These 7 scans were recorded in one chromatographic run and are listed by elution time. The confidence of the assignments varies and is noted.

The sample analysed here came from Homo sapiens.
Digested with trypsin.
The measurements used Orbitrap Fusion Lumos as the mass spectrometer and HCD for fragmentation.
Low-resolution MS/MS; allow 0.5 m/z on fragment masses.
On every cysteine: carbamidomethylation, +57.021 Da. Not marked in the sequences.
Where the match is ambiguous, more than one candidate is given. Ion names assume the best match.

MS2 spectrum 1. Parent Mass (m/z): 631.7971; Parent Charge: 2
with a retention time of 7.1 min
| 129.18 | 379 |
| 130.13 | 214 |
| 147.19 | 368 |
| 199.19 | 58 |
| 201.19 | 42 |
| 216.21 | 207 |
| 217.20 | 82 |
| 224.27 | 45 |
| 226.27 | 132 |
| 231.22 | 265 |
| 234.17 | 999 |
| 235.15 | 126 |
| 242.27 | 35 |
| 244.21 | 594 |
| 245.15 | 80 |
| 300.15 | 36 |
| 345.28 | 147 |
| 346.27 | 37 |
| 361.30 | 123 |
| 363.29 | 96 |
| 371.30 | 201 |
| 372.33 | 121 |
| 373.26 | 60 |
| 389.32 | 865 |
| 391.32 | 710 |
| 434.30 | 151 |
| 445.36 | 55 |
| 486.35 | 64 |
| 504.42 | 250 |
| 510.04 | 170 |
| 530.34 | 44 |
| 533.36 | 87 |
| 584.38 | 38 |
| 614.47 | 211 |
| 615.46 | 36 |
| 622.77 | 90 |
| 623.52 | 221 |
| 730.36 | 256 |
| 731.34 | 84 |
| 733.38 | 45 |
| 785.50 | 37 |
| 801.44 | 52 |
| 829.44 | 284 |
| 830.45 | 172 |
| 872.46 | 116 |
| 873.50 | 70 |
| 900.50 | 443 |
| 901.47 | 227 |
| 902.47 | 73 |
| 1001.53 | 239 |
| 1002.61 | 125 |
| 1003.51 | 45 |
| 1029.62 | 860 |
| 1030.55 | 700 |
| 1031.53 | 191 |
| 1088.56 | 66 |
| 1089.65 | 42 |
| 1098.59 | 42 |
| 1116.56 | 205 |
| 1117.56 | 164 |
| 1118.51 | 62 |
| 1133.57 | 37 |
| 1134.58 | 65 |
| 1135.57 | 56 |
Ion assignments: 147.19: y1 +K; 234.17: y2 +S; 363.29: y3 +E; 434.30: y4 +A; 533.36: y5 +V; 733.38: y7 +AE; 445.36: y8^2 +R; 510.04: y9^2 +E; 245.15: b2 +[+27.9949]-SE; 530.34: b4 +ER; 730.36: b6 +AE; 829.44: b7 +V; 900.50: b8 +A; 1029.62: b9 +E; 1116.56: b10 +S; 129.18: y1-H2O; 216.21: y2-H2O; 345.28: y3-H2O; 584.38: b5-NH3; 1098.59: b10-H2O; 801.44: a7; 1088.56: a10; 872.46: a8 or y8-NH3; 1001.53: y9-NH3 or a9; 622.77: p-H2O^2; 731.34: b6+i; 830.45: b7+i; 901.47: b8+i; 1030.55: b9+i; 1117.56: b10+i
Call: [+27.9949]-SEERAEVAESK (0.55) or S[+27.9949]EERAEVAESK (0.25) or another sequence or form (0.20)

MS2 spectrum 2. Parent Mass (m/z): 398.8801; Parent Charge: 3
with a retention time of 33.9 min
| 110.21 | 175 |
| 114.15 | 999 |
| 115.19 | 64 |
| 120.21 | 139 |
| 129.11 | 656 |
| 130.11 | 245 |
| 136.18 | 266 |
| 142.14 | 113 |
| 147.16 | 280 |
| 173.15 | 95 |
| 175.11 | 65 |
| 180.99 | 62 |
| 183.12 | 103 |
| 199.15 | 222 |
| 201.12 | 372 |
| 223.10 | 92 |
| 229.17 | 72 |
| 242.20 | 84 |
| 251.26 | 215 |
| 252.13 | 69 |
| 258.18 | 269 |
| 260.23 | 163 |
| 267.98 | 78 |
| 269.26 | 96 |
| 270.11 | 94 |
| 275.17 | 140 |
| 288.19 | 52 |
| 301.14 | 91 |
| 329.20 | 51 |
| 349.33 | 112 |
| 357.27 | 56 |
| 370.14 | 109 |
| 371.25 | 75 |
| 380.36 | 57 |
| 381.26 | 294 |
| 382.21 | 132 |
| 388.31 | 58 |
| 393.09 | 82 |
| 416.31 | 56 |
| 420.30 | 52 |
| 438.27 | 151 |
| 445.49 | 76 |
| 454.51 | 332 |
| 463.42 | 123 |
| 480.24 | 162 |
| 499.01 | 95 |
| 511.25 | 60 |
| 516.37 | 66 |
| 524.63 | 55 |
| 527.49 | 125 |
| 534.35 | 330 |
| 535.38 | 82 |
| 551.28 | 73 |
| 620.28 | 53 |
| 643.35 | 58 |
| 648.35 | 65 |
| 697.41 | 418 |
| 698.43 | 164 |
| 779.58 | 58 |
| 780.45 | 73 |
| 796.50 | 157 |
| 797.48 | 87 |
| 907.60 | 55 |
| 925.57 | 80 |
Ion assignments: 147.16: y1 +K; 260.23: y2 +L; 534.35: y4 +HH; 697.41: y5 +Y; 349.33: y5^2; 796.50: y6 +V; 925.57: y7 +E; 463.42: y7^2; 499.01: y8^2 +A; 527.49: y9^2 +G; 142.14: b1 +[+27.9949]-I; 199.15: b2 +G; 129.11: y1-H2O; 380.36: y3-NH3; 454.51: y7-H2O^2; 381.26: b4-H2O; 480.24: b5-H2O; 643.35: b6-H2O; 780.45: b7-H2O; 114.15: a1; 242.20: a3 or y2-H2O; 393.09: p-H2O^3; 110.21: imm H; 136.18: imm Y; 535.38: y4+i; 698.43: y5+i; 797.48: y6+i
Call: [+27.9949]-IGAEVYHHLK (0.75) or another sequence or form (0.25)

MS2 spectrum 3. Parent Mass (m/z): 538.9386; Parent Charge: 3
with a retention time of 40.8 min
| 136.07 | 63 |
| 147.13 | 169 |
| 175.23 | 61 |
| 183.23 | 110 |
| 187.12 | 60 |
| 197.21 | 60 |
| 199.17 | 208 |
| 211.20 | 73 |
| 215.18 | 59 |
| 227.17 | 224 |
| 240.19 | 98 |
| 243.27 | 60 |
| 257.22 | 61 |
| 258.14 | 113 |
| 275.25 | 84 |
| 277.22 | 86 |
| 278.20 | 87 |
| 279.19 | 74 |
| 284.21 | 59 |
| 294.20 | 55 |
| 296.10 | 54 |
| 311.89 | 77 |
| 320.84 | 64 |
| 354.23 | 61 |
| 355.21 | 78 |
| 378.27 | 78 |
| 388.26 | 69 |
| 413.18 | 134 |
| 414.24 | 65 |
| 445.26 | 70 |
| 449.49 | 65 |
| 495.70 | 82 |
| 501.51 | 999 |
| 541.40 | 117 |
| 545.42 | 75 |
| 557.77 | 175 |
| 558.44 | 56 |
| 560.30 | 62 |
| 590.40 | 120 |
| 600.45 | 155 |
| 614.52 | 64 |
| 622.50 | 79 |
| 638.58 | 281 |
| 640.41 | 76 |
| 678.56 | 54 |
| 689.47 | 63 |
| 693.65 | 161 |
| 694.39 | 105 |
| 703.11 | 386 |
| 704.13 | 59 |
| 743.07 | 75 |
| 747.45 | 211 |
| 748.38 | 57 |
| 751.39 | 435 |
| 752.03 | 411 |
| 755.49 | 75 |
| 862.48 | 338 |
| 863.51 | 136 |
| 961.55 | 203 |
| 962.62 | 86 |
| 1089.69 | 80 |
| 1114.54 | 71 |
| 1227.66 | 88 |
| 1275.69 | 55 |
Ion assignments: 147.13: y1 +K; 275.25: y2 +Q; 388.26: y3 +I; 243.27: y4^2 +D[-18.0106]; 600.45: y5 +D; 747.45: y6 +F; 862.48: y7 +D; 961.55: y8 +V; 1089.69: y9 +K; 545.42: y9^2; 1275.69: y11 +GE; 638.58: y11^2; 703.11: y12^2 +E; 751.39: y13^2 +P; 501.51: y13^3; 211.20: b2 +IP; 199.17: b4^2 +EG; 1227.66: b11; 614.52: b11^2; 257.22: y2-H2O; 258.14: y2-NH3; 183.23: a2; 748.38: y6+i; 863.51: y7+i; 962.62: y8+i
Call: IPEGEKVDFDD[-18.0106]IQK (0.55) or IPEGEKVDFD[-18.0106]DIQK (0.30)
Protein match: Troponin T, fast skeletal muscle (TNNT3, P45378)

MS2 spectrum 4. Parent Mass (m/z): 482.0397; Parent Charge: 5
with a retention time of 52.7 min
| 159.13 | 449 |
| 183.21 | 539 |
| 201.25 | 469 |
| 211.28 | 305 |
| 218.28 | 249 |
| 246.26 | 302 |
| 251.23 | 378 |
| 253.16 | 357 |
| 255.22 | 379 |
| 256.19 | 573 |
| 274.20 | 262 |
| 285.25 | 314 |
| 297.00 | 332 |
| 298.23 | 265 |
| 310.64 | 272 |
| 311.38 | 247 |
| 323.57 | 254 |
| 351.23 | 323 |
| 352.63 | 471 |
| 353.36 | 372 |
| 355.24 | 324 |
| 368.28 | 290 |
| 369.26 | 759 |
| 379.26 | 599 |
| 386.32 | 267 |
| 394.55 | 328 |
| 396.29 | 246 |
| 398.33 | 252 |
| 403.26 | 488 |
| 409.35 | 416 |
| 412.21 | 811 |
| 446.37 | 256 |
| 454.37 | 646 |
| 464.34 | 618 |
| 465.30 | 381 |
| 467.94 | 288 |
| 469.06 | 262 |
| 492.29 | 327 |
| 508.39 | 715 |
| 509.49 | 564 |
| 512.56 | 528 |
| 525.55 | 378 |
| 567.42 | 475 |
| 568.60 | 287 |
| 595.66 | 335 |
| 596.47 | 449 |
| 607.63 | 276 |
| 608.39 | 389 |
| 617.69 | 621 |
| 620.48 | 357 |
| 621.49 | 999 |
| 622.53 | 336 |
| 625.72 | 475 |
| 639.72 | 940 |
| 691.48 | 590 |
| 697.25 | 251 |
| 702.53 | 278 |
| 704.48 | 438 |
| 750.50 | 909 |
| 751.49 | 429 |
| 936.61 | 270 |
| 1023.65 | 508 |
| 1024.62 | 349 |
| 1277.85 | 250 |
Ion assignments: 218.28: y2 +AK; 355.24: y3 +H; 454.37: y4 +V; 567.42: y5 +L; 704.48: y6 +H; 467.94: y8^2 +MV; 1277.85: y11 +PMD; 639.72: y11^2; 386.32: b5-H2O
Call: GATSSQAQ[+0.9840]FHLPMDMVHLVHAK (0.35) or GATSSQ[+0.9840]AQFHLPMDMVHLVHAK (0.30) or GATSSQAQFHLPMDMVHLVHAK with an M+1 precursor (0.20)
Protein match: Nebulin-related-anchoring protein (NRAP, Q86VF7)

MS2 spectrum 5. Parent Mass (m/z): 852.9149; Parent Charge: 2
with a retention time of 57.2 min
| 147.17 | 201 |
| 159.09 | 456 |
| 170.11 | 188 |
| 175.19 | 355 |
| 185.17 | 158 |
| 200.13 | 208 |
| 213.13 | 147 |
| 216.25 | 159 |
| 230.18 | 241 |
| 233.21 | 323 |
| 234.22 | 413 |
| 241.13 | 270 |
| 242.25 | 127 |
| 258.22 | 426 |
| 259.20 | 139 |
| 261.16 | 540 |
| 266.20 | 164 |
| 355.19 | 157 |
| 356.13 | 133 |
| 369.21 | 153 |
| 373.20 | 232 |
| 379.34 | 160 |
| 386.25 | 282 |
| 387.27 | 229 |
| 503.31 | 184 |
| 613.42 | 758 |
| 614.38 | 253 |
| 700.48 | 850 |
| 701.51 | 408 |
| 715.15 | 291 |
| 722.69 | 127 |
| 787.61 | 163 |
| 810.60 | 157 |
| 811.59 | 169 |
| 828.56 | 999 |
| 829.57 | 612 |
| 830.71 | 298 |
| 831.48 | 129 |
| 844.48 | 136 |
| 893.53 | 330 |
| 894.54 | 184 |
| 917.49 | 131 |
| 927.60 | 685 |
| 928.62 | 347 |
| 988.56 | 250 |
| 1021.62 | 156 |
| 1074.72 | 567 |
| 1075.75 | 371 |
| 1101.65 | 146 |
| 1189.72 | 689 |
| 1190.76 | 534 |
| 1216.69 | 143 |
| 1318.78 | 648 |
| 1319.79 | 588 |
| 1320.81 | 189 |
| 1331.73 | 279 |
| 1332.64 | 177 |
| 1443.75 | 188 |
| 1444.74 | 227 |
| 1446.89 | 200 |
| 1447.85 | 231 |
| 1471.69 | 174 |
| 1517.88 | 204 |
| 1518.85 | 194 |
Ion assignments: 175.19: y1 +R; 613.42: y5; 700.48: y6 +S; 828.56: y7 +Q; 927.60: y8 +V; 1074.72: y9 +F; 1189.72: y10 +D; 1318.78: y11 +E; 1447.85: y12 +Q[+0.9840]; 1518.85: y13 +A; 258.22: b2 +WA; 810.60: y7-H2O; 811.59: y7-NH3; 369.21: b3-H2O; 988.56: b8-NH3; 230.18: a2; 387.27: b3 or y3; 701.51: y6+i; 829.57: y7+i; 928.62: y8+i; 1075.75: y9+i; 1190.76: y10+i; 1319.79: y11+i
Call: WAQ[+0.9840]EDFVQSPELVR (0.65) or WAQEDFVQSPELVR with an M+1 precursor (0.15) or WAQEDFVQ[+0.9840]SPELVR (0.05) or another sequence or form (0.15)
Protein match: Ryanodine receptor 1 (RYR1, P21817)

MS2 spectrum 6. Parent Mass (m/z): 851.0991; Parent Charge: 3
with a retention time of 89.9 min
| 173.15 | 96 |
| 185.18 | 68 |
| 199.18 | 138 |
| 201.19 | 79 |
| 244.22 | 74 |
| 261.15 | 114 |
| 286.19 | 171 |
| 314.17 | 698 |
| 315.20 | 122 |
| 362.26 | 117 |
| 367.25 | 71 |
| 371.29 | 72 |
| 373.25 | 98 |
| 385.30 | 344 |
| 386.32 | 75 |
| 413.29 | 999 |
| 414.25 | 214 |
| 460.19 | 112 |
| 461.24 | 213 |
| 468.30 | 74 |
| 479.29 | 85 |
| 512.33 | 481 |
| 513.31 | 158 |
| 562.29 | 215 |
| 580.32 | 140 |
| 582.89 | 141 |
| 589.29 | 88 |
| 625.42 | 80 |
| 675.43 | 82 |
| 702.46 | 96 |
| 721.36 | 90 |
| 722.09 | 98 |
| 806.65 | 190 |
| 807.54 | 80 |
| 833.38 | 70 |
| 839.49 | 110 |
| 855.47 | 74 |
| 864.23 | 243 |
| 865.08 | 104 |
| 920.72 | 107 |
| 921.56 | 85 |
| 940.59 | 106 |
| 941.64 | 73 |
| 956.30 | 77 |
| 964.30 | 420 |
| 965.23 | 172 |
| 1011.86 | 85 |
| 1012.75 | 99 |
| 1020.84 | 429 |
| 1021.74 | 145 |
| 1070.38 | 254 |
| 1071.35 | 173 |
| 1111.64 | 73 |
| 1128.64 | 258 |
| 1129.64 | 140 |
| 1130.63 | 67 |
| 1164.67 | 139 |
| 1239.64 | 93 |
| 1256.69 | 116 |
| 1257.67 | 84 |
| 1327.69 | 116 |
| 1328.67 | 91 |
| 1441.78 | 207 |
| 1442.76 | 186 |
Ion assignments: 261.15: y2 +NK; 460.19: y4 +AQ; 589.29: y5 +E; 702.46: y6 +L; 839.49: y7 +H; 1128.64: y10 +GMT; 1256.69: y11 +Q; 1327.69: y12 +A; 1441.78: y13 +N; 721.36: y13^2; 864.23: y16^2 +DGI; 920.72: y17^2 +I; 964.30: y18^2 +S; 1020.84: y19^2 +L; 1070.38: y20^2 +V; 199.18: b2 +[+27.9949]-IG; 314.17: b3 +D; 413.29: b4 +V; 512.33: b5 +V; 625.42: b6 +L; 244.22: y2-NH3; 371.29: y3-H2O; 1239.64: y11-NH3; 286.19: a3; 385.30: a4; 806.65: y15^2 or b16^2; 940.59: y8 or b9; 414.25: b4+i; 513.31: b5+i; 1129.64: y10+i; 1257.67: y11+i; 1328.67: y12+i; 1442.76: y13+i
Call: [+27.9949]-IGDVVLSIDGINAQGMTHLEAQNK (0.90)
PTMs: formylation on the N-terminus | Protein match: PDZ and LIM domain protein 5 (PDLIM5, Q96HC4)

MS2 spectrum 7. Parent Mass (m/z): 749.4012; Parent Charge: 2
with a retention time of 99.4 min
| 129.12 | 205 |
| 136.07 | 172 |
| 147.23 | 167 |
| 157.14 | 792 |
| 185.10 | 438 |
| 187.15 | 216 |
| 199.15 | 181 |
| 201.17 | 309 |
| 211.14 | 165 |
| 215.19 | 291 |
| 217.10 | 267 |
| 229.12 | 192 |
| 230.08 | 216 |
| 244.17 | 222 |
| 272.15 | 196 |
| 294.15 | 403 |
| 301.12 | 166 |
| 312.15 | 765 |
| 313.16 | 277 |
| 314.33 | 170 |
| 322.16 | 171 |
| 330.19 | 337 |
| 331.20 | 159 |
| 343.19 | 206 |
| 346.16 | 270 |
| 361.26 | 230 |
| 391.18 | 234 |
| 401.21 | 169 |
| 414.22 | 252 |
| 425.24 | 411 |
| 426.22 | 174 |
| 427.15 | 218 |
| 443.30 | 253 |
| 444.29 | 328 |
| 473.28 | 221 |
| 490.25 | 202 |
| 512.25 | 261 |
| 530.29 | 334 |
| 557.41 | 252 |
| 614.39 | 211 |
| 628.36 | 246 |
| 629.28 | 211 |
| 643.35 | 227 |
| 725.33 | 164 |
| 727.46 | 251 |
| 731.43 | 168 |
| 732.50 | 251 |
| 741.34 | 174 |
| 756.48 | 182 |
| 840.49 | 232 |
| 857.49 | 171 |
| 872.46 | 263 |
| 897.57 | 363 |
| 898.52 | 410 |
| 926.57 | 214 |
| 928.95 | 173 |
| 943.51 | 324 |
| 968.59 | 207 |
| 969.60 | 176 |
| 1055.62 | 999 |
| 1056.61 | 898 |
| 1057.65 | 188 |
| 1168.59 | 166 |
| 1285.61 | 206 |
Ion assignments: 322.16: y2 +FR; 614.39: y4 +YE; 727.46: y5 +I; 840.49: y6 +L; 897.57: y7 +G; 968.59: y8 +A; 1055.62: y9 +S; 1168.59: y10 +I; 229.12: b2 +[+27.9949]-VT; 330.19: b3 +T; 443.30: b4 +I; 530.29: b5 +S; 157.14: y1-H2O; 211.14: b2-H2O; 312.15: b3-H2O; 425.24: b4-H2O; 512.25: b5-H2O; 201.17: a2; 136.07: imm Y
Call: [+27.9949]-VTTISAGLIYEFR (0.85) or another sequence or form (0.15)
PTMs: formylation on the N-terminus | Protein match: Titin (TTN, Q8WZ42)